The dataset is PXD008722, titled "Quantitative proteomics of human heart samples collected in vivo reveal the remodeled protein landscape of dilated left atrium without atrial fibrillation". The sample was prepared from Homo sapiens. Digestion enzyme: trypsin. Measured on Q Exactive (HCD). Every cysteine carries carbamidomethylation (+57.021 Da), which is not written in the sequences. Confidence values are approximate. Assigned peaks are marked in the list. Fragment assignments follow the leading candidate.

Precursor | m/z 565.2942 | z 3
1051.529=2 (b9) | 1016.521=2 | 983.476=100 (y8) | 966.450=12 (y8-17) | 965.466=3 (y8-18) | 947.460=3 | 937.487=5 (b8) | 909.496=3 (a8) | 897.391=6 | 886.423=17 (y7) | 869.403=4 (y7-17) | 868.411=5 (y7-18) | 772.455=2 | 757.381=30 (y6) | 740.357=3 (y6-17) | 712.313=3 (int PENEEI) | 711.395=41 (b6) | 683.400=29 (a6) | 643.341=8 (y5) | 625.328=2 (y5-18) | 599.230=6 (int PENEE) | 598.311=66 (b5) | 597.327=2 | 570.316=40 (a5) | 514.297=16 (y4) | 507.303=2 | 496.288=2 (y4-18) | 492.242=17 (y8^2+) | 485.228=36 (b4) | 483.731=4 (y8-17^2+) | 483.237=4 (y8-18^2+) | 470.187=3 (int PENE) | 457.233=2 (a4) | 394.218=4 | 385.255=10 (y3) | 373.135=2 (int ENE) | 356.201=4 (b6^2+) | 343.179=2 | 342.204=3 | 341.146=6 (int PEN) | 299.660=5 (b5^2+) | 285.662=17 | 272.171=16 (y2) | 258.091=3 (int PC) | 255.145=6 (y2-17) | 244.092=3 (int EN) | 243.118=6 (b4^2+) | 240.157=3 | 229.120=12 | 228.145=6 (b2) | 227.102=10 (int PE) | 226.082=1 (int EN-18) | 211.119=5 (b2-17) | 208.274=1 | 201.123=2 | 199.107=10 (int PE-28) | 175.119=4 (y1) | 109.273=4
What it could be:
1. ARPCIIPENEEIPR (99%)
Error: -0.6 ppm
Explained intensity: 90%
Bond coverage: 11 of 13
Protein match: LIM and senescent cell antigen-like-containing domain protein 3 (LIMS3, P0CW19)
Location: 7-20